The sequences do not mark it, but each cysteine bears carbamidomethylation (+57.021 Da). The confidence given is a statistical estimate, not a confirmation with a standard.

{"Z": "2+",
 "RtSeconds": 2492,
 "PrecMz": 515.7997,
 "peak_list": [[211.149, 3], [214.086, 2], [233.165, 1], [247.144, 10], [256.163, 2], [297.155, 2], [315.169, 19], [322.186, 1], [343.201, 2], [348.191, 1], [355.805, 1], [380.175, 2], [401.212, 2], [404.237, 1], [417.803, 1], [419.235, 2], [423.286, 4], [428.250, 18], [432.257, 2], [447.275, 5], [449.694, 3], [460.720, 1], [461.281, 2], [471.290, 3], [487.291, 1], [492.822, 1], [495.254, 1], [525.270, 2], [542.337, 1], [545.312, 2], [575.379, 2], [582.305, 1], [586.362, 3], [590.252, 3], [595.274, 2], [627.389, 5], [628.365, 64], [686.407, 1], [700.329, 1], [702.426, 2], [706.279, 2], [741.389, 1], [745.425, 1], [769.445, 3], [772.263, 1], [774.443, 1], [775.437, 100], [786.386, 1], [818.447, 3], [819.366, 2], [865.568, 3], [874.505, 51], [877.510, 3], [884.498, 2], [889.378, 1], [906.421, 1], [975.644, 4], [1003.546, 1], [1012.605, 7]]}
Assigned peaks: 315.169: y3 +AD(-18.01)K, 428.250: y4 +I, 628.365: y6 +IS, 775.437: y7 +F, 874.505: y8 +V, 487.291: y9²⁺ +V, 256.163: b3 +GVV, 884.498: b9, 297.155: y3-H2O, 247.144: int VF, 348.191: int FIS
Putative IDs: {"GVVFISIAD(-18.01)K": "85%"}
PTMs: dehydration on D9
Elemental formula: C49H79N11O13
Theoretical neutral mass: 1029.5859 Da
Explained intensity: 72%
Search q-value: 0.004

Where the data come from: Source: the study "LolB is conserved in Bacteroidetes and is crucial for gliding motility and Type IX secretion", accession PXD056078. Source organism: Flavobacterium johnsoniae. The proteins had been digested by trypsin. Measured on timsTOF Pro.